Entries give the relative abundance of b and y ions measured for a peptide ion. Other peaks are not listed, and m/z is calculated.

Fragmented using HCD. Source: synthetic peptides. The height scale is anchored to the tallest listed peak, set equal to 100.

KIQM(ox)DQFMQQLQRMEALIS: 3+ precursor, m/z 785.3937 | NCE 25
106.050 4 y1+
219.134 37 y2+
332.218 4 y3+
583.770 4 b9++
647.800 6 b10++
704.342 6 b11++
760.366 2 b6+
768.371 6 b12++
846.421 10 b13++
907.434 4 b7+
911.942 6 b14++
947.498 2 y8+
976.463 16 b15++
1011.982 73 b16++
1068.524 100 b17++

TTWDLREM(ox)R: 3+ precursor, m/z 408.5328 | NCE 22
203.103 14 b2+
322.154 2 y2+
360.695 30 y5++
418.208 10 y6++
504.209 1 b4+
511.248 100 y7++
561.772 25 y8++

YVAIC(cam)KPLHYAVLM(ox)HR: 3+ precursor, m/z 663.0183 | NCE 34
175.119 46 y1+
263.139 100 b2+
312.178 10 y2+
334.176 53 b3+
336.187 4 y5++
368.197 4 b6++
459.213 7 y3+
521.766 25 y8++
541.794 7 b9++
572.297 17 y4+
578.308 5 y9++
626.835 32 y10++
671.366 15 y5+
690.882 18 y11++
742.403 43 y6+
770.897 31 y12++
827.439 17 y13++
832.439 9 b7+
862.958 55 y14++
905.466 38 y7+
912.492 9 y15++
945.523 6 b8+
1042.525 18 y8+
1155.609 4 y9+
1252.662 40 y10+

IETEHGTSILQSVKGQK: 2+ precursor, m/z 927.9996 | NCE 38
147.113 44 y1+
243.134 57 b2+
332.193 100 y3+
344.182 14 b3+
428.196 10 b8++
460.288 71 y4+
610.283 12 b5+
646.388 37 y6+
691.891 38 y13++
768.352 12 b7+
774.447 11 y7+
855.384 27 b8+
968.468 32 b9+
1081.552 12 b10+
1087.647 11 y10+
1188.695 12 y11+
1245.716 43 y12+

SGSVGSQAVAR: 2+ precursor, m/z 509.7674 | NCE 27
145.061 5 b2+
175.119 3 y1+
232.093 17 b3+
246.156 8 y2+
331.161 4 b4+
345.224 5 y3+
388.183 2 b5+
394.225 9 y8++
416.262 9 y4+
437.741 4 y9++
466.251 1 y10++
544.320 9 y5+
631.352 17 y6+
688.374 100 y7+
787.442 13 y8+
874.474 3 y9+

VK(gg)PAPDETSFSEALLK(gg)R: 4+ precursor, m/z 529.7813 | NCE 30
175.119 19 y1+
255.655 3 b4++
265.674 5 y3++
304.182 4 b5++
322.216 7 y4++
342.214 42 b2+
357.735 5 y5++
361.695 3 b6++
417.257 51 y2+
422.256 1 y6++
426.217 6 b7++
465.772 10 y7++
476.740 3 b8++
510.303 56 b4+
530.341 100 y3+
536.274 2 y13+++
539.306 13 y8++
582.822 11 y9++
633.346 14 y10++
643.425 49 y4+
697.867 3 y11++
714.462 50 y5+
722.383 15 b6+
755.381 5 y12++
803.907 7 y13++
843.505 20 y6+
851.426 15 b7+
930.537 39 y7+
952.473 2 b8+
1039.505 2 b9+
1077.605 8 y8+
1164.637 3 y9+

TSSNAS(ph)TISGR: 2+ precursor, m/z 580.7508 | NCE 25
175.119 10 y1+
189.087 69 b2+
232.140 29 y2+
276.119 6 b3+
319.172 80 y3+
390.162 14 b4+
432.257 27 y4+
443.195 21 y8++
461.199 24 b5+
486.711 72 y9++
530.227 40 y10++
533.304 31 y5+
700.303 77 y6+
771.340 34 y7+
972.415 100 y9+
1059.447 6 y10+